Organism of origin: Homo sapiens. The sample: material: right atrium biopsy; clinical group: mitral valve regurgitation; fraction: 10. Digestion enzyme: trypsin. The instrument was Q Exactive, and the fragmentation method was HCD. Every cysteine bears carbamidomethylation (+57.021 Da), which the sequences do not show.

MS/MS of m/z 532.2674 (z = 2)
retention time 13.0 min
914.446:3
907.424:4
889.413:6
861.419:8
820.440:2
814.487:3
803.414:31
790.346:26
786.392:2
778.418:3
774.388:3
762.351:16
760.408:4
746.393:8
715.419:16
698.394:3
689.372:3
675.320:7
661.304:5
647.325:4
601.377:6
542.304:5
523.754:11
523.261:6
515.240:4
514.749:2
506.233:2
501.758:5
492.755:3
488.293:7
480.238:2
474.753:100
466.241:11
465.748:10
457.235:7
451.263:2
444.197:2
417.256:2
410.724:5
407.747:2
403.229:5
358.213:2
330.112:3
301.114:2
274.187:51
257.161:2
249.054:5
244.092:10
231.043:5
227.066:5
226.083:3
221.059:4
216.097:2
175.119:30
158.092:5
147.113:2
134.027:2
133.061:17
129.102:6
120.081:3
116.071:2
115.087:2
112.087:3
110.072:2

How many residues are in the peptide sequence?
Length: 9 residues.

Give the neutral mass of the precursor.
Taking the proton mass 1.00728 off the m/z and then multiplying by 2 gives 1062.520 Da.

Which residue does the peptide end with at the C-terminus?
R (arginine).

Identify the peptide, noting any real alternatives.
DQGGFREVR, 0.99

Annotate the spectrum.
imm R-NH3 112.09
imm F 120.08
y(1)-NH3 158.09
y(1) 175.12
a(2) 216.10
b(2)-H2O 226.08
b(2)-NH3 227.07
b(2) 244.09
y(2)-NH3 257.16
y(2) 274.19
b(3) 301.11
y(3) 403.23
y(7)^2+ 410.72
y(8)-H2O^2+ 465.75
y(8)-NH3^2+ 466.24
y(8)^2+ 474.75
precursor-H2O^2+ 523.26
precursor-NH3^2+ 523.75
y(4)-NH3 542.30
b(6) 661.30
y(5)-NH3 689.37
y(6)-NH3 746.39
a(7) 762.35
b(7) 790.35
y(7)-NH3 803.41
y(7) 820.44
a(8) 861.42
b(8) 889.41

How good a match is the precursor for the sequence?
The calculated m/z comes out at 532.2676, for an error of -0.4 ppm.